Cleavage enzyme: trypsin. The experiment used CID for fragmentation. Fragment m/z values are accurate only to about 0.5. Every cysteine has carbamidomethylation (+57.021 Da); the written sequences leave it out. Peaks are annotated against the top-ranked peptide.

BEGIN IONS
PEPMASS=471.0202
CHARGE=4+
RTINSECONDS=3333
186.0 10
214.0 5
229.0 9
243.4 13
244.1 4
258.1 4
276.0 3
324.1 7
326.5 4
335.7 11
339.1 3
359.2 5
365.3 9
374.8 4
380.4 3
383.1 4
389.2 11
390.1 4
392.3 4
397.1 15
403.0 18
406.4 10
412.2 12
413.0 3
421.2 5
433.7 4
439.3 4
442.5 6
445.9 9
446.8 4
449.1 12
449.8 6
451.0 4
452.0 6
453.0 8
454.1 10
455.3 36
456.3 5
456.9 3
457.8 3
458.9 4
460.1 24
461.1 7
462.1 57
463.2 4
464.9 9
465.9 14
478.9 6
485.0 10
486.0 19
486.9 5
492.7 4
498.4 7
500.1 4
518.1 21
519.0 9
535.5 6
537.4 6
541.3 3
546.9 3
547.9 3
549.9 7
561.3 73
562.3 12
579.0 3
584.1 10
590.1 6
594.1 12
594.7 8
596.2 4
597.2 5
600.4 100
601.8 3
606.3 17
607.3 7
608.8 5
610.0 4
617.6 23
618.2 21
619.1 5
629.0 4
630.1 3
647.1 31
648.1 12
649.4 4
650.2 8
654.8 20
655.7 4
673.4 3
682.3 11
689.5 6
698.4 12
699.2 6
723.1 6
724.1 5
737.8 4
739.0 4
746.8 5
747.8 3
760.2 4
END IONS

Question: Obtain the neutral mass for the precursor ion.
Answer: 1880.052 Da, obtained as 4 × (m/z − 1.00728).

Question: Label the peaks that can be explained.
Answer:
276.0 y(2) +EK
389.2 y(3) +I
518.1 y(4) +E
647.1 y(5) +E
760.2 y(6) +L
606.3 y(10)++
698.4 y(12)++ +PS
486.0 b(4)
243.4 b(4)++
335.7 b(6)++ +PS
561.3 b(10)++
617.6 b(11)++ +L
682.3 b(12)++ +E
455.3 b(12)+++
390.1 y(3) isotope
486.9 b(4) isotope
519.0 y(4) isotope
648.1 y(5) isotope

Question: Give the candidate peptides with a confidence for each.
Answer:
  IKEDPSLKPILEEIEK (99%)

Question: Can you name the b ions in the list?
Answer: b4, b6, b10, b11 and b12.